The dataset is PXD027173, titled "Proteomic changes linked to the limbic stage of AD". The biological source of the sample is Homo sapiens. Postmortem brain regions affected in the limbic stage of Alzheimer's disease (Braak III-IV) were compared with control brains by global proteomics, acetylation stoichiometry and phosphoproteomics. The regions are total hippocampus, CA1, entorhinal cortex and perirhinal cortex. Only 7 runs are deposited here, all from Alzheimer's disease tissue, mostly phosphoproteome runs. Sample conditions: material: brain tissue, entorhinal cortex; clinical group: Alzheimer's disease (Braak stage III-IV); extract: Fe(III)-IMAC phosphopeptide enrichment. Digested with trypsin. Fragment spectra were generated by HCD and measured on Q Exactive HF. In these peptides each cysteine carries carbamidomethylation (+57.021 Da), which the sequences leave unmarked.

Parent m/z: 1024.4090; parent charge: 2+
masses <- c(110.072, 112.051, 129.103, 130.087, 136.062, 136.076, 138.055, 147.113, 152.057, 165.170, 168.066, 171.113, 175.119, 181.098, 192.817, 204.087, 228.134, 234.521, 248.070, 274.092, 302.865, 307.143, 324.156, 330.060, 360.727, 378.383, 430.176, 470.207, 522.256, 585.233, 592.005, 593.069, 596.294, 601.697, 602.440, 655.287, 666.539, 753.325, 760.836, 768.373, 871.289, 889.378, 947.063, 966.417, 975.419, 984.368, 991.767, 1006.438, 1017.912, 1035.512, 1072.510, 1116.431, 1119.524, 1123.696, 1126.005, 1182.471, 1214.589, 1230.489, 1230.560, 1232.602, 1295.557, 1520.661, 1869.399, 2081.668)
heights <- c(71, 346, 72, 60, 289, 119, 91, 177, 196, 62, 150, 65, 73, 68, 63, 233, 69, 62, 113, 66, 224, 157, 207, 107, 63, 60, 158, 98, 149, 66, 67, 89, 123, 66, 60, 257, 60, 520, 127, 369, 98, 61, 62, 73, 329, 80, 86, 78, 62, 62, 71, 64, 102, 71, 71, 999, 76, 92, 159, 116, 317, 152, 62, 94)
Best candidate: SCLS[Phospho]PGALPTLCCDTCR 85%
PTMs: phosphorylation on S4
Calculated mass: 2046.8033 Da
Intensity explained: 34%
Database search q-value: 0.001
Precursor neutral mass: 2046.803 Da
Peak identities: y9 1182.471, b8-H3PO4 768.373, prec-H3PO4²⁺ 975.419, y10 1295.557, b7-H3PO4 655.287, b4-H3PO4 430.176, y13 1520.661, y13²⁺ 760.836, b2 248.070, y6 871.289, y7 984.368, y1 175.119